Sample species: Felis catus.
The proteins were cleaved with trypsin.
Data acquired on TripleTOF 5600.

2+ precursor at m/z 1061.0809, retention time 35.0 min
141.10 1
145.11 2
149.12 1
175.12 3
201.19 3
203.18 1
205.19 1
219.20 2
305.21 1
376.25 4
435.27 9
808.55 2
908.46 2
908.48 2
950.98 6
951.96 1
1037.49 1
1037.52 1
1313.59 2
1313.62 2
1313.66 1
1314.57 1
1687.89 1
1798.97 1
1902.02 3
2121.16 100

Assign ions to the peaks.
175.12 y1
435.27 y3
908.46 y7
1037.52 y8
1313.62 y10
376.25 b1
808.55 b2
2121.16 prec

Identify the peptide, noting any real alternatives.
(+304.21)-AK(+304.21)FEELNMDLFR [very high, 99%]

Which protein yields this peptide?
78 kDa glucose-regulated protein (HSPA5, A0ABI7ZXH2), residues 325 to 336.

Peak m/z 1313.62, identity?
The peak at m/z 1313.62 is assigned to y10, which represents the last 10 residues (FEELNMDLFR), charge 1+.

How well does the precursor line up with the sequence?
Error in ppm: -3.6 (calculated m/z 1061.0848).